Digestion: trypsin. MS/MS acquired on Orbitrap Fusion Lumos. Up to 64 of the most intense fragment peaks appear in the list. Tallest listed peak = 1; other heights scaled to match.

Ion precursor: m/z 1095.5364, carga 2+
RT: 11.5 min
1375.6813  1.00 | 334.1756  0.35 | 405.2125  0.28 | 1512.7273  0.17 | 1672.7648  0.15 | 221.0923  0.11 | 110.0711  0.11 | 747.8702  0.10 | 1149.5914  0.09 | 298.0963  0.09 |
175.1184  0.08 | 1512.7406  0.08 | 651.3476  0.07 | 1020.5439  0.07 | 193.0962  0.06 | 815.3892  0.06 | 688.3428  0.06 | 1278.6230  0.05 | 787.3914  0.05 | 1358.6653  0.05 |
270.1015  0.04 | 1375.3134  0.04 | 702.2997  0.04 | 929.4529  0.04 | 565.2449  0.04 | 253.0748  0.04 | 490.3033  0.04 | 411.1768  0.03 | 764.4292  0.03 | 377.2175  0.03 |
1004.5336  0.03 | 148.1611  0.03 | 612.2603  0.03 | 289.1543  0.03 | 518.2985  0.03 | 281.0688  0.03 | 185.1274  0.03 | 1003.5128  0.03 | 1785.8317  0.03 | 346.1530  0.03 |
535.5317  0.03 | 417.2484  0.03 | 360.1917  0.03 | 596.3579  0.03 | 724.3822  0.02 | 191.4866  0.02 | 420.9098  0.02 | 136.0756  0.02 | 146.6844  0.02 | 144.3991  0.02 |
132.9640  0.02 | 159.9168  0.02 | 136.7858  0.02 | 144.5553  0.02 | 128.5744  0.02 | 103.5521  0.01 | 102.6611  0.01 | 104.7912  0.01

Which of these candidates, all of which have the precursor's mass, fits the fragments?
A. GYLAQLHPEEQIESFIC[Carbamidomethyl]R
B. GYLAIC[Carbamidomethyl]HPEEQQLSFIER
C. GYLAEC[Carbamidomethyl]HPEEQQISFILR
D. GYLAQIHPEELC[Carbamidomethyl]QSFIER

B. Totals of matched b and y ions: 5 for A, 17 for B, 5 for C and 7 for D.

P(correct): 99%
Peak identities: y1 175.12 | y3 417.25 | y5 651.35 | y6 764.43 | y8 1020.54 | y9 1149.59 | y10 1278.62 | y11 1375.68 | y11++ 688.34 | y12 1512.74 | y13 1672.76 | y14 1785.83 | b2 221.09 | b3 334.18 | b4 405.21 | b5 518.30 | b7 815.39 | y8-NH3 1003.51 | y11-NH3 1358.67 | y12-H2O++ 747.87 | a2 193.10 | a4 377.22 | a5 490.30 | a7 787.39 | int(LA) 185.13 | int(C[Carbamidomethyl]H-CO) 270.10 | int(C[Carbamidomethyl]H) 298.10 | int(IC[Carbamidomethyl]H) 411.18 | int(PEEQQ) 612.26 | immonium H 110.07 | immonium Y 136.08